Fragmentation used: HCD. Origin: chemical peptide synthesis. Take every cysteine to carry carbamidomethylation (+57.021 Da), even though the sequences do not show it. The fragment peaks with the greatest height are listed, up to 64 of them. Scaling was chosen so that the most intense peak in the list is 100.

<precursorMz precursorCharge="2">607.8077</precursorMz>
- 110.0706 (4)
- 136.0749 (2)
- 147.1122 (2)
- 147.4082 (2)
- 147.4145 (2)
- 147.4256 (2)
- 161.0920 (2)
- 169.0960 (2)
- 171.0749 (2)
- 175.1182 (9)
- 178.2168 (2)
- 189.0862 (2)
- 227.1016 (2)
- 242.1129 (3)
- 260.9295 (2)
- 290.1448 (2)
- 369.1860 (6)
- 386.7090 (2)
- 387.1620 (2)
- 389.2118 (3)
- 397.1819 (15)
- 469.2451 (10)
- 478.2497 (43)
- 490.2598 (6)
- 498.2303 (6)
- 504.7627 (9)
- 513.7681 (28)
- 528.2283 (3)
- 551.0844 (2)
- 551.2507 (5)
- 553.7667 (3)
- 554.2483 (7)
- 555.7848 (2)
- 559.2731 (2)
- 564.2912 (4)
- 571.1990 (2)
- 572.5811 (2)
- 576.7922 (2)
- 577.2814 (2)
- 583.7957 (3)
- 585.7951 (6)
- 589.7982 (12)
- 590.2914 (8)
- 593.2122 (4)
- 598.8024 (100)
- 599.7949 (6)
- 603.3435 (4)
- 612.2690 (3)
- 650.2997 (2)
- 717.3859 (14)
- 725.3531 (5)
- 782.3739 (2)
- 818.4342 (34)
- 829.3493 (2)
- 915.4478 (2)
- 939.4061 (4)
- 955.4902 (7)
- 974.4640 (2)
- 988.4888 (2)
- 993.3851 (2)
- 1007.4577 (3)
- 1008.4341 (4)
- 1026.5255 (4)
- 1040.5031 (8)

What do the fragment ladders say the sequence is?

Converting the precursor at m/z 607.8077 (2+) to neutral mass gives 1213.601 Da.

y-ion ladder, read starting at the C-terminus, from H2O plus a proton (19.018):
y1 175.1182: +156.1004 = R
y2 290.1448: +115.0266 = D
y3 389.2118: +99.0670 = V
y4 490.2598: +101.0480 = T
y5 603.3435: +113.0837 = L/I
y6 717.3859: +114.0424 = N
y7 818.4342: +101.0483 = T
y8 955.4902: +137.0560 = H
y9 1026.5255: +71.0353 = A
Spacing between the final y ion and MH+: 188.08 = a gap, perhaps S + T

The b ladder begins at 1.007 (a proton) and is read from the N-terminus:
b2 189.0862: +188.0789 = a gap, perhaps G + M, or S + T
b4 397.1819: +208.0957 = a gap, perhaps A + H
b5 498.2303: +101.0484 = T
b6 612.2690: +114.0387 = N
b7 725.3531: +113.0841 = L/I
b? 1040.5031: +315.1500 = a stretch of undetermined residues
Difference between MH+ less water and the last b ion: 156.09 = R

Reading, N- to C-terminus: <188.0789>AHTNLTVDR (unresolved stretches are given as masses). L is written for L/I.

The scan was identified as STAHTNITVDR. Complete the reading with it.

Gap 188.0789 -> ST (188.080)
Peptide mass: 1213.605 Da (calculated).

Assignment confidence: 0.99
Labelled peaks: y1 175.1182 | y2 290.1448 | y3 389.2118 | y4 490.2598 | y5 603.3435 | y6 717.3859 | y7 818.4342 | y8 955.4902 | y8(2+) 478.2497 | y9 1026.5255 | y9(2+) 513.7681 | y10(2+) 564.2912 | b2 189.0862 | b4 397.1819 | b5 498.2303 | b6 612.2690 | b7 725.3531 | b10 1040.5031 | y8-18(2+) 469.2451 | y9-18(2+) 504.7627 | b2-18 171.0749 | b3-18 242.1129 | a2 161.0920 | a4 369.1860 | precursor-18(2+) 598.8024 | immonium H 110.0706